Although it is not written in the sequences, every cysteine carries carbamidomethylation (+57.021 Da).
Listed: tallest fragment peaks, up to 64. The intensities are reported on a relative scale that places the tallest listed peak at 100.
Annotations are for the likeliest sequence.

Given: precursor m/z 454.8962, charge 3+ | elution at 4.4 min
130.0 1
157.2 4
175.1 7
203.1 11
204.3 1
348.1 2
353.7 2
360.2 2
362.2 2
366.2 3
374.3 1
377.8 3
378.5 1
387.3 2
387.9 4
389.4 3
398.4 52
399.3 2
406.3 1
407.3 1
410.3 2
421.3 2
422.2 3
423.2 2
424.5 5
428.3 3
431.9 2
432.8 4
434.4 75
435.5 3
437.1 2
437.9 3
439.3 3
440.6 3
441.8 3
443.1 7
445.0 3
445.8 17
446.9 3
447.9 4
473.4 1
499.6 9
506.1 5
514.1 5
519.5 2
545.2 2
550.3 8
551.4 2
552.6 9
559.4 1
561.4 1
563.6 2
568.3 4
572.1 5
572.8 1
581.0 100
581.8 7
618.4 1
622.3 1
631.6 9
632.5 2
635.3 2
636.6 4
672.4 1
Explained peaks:
175.1 → a2
203.1 → b2
348.1 → b3-H2O
366.2 → b3
398.4 → y8²⁺
499.6 → y10²⁺
550.3 → b5-H2O
551.4 → b5-H2O iso1
568.3 → b5
581.0 → y11²⁺
631.6 → y12²⁺
Proposed peptide: TTYSDLRGHGAGK
Match confidence: 99%
Mods: none
Formula: C57H91N19O20
Calculated mass: 1361.6688 Da
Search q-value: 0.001

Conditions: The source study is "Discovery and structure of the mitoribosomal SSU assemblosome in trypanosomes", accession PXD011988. The sample was taken from Trypanosoma brucei brucei TREU927. Recorded for this sample: strain: TREU927; material: affinity-purified mitoribosomal small subunit assembly intermediate. The protease here was trypsin. Acquisition was done on LTQ Orbitrap Elite. The fragment scans are low resolution (about ±0.5 m/z).